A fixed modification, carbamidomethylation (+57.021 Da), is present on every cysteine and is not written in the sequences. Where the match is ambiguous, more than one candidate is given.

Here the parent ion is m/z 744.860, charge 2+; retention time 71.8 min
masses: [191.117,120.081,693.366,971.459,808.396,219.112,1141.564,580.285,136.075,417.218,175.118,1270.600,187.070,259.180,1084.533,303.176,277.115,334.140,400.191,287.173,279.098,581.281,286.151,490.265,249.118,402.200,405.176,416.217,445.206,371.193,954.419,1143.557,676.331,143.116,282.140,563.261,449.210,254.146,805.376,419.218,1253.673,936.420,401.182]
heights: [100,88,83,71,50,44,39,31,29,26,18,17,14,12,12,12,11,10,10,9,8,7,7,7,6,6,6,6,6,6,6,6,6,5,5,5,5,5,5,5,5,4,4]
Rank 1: AFEGLYDLYNQR [99%]
Mods: none
Elemental formula: C68H97N17O21
Matched intensity: 86%
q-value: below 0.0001
Source protein: Peptide chain release factor 3 (prfC, Q04M39)
Organism: Streptococcus pneumoniae
Residues whose order the peaks leave open: A1-F2
Interpreted peaks: 120.08 [imm. F], 136.08 [imm. Y], 175.12 [y1], 187.07 [internal-EG], 191.12 [a2], 219.11 [b2], 277.12 [internal-FE], 279.10 [internal-YD], 286.15 [y2-NH3], 303.18 [y2], 334.14 [internal-FEG], 400.19 [y3-NH3], 405.18 [b4], 417.22 [y3], 563.26 [y4-NH3], 580.29 [y4], 676.33 [y5-NH3], 693.37 [y5], 808.40 [y6], 954.42 [y7-NH3], 971.46 [y7], 1084.53 [y8], 1141.56 [y9], 1270.60 [y10]

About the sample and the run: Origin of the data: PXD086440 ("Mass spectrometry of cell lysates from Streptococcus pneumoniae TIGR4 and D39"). Species listed for the study: Streptococcus pneumoniae TIGR4 and Streptococcus pneumoniae D39. Recorded for this sample: strain: D39; genotype: wild type; material: cell lysate; extract: size-exclusion fractions 4-5, >10 kDa, SDS-PAGE band. Proteins were cut into peptides with trypsin. MS/MS acquired on Q Exactive HF.